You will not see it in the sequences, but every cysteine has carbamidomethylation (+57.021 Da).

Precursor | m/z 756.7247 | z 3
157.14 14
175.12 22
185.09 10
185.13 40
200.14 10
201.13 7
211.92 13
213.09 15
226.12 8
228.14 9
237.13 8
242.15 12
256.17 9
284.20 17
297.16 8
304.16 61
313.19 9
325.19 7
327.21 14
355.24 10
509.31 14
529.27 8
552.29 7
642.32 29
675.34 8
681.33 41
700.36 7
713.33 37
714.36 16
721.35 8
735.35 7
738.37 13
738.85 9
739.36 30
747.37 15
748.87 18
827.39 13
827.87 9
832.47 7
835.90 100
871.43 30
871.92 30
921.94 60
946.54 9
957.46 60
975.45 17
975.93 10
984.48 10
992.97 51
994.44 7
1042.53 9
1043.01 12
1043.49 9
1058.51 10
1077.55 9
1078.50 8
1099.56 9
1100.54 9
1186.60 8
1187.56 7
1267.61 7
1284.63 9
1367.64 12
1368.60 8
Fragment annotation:
- y1 +R, 175.12
- y2 +E, 304.16
- y11^2, 681.33
- y12^2 +D, 738.85
- y14^2 +PP, 835.90
- y15^2 +A, 871.43
- y16^2 +T, 921.94
- y17^2 +A, 957.46
- y18^2 +A, 992.97
- y19^2 +V, 1042.53
- b2 +LA, 185.13
- b3 +V, 284.20
- b4 +A, 355.24
- y14-NH3^2, 827.39
- y18-NH3^2, 984.48
- b6-H2O, 509.31
- a2, 157.14
- int. PD-CO, 185.09
- int. PD, 213.09
- int. AVA, 242.15
- int. AVAA, 313.19
Match: LAVAATAPPDAPNREEVFDER (0.99)
PTMs: none
Matched intensity: 55%
Backbone bonds with an ion: 10 of 20
Residues the ladder does not order: L1-A2, A11-D19

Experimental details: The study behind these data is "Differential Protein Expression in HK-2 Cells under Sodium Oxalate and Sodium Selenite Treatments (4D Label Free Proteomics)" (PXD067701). Source species: Homo sapiens. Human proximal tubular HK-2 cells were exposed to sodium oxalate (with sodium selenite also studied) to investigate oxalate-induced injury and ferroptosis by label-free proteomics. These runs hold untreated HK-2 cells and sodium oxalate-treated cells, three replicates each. Proteins were digested with trypsin. Setup: Q Exactive, HCD.